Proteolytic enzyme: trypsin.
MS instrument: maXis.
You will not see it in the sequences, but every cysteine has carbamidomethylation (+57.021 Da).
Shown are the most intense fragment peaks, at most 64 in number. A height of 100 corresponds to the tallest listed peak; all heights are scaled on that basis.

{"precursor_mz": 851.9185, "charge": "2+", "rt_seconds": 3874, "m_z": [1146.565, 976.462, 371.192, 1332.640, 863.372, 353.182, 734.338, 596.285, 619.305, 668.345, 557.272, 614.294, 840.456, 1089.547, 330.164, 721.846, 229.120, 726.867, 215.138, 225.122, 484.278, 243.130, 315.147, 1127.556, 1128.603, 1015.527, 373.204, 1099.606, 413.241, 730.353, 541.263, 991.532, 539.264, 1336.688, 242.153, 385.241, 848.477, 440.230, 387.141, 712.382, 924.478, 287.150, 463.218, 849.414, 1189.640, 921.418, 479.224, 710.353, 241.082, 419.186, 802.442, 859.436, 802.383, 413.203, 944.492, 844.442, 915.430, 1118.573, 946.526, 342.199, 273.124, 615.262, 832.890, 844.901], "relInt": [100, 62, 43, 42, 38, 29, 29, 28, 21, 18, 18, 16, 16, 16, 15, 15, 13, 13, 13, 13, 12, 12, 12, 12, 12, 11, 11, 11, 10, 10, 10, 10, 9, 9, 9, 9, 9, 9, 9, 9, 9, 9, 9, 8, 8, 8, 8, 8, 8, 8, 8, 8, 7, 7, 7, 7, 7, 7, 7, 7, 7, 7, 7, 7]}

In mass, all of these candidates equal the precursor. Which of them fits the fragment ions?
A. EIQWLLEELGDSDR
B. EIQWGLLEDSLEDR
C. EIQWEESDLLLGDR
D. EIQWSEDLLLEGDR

Candidate B. Count of matched b and y ions: 5 for A, 13 for B, 5 for C and 5 for D.

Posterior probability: 99%
Marked peaks: 419.186 y3, 619.305 y5, 734.338 y6, 863.372 y7, 976.462 y8, 1089.547 y9, 1146.565 y10, 1332.640 y11, 243.130 b2, 371.192 b3, 557.272 b4, 614.294 b5, 840.456 b7, 273.124 y2-NH3, 721.846 y12-H2O++, 225.122 b2-H2O, 353.182 b3-H2O, 539.264 b4-H2O, 596.285 b5-H2O, 710.353 b6-NH3, 215.138 a2, 287.150 QW-CO internal, 315.147 QW internal, 330.164 SLE internal, 413.241 GLLE internal